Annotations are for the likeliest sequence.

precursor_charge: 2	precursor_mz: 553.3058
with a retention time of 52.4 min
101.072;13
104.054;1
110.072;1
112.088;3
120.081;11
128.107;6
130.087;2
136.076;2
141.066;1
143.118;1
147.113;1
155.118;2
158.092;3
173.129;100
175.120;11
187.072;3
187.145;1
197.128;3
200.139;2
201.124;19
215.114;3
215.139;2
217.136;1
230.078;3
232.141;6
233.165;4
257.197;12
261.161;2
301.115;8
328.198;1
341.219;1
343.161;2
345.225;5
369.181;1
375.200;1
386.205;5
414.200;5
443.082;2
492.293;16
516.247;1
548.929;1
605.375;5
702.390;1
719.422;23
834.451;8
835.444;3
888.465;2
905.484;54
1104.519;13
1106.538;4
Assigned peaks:
175.120 y1
232.141 y2
345.225 y3
492.293 y4
605.375 y5
719.422 y6
834.451 y7
905.484 y8
201.124 b2
158.092 y1-NH3
215.114 y2-NH3
328.198 y3-NH3
702.390 y6-NH3
888.465 y8-NH3
369.181 b4-H2O
173.129 a2
187.072 internal-AD
230.078 internal-DN
233.165 internal-LF-CO
261.161 internal-LF
301.115 internal-ADN
343.161 internal-DNL
414.200 internal-ADNL
112.088 imm. R-NH3
120.081 imm. F
Interpretation: TVADNLFLGR
Reliability: 0.99
Also possible: nothing close
Molecular formula: C49H80N14O15
Precursor mass error: +3.9 ppm
From protein: Ribose/galactose/methyl galactoside import ATP-binding protein (mglA, A0A0B7GQP1)
Residues: 96-105
Precursor neutral mass: 1104.597 Da

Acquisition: Protein cleavage by trypsin. Instrument of acquisition: Q Exactive.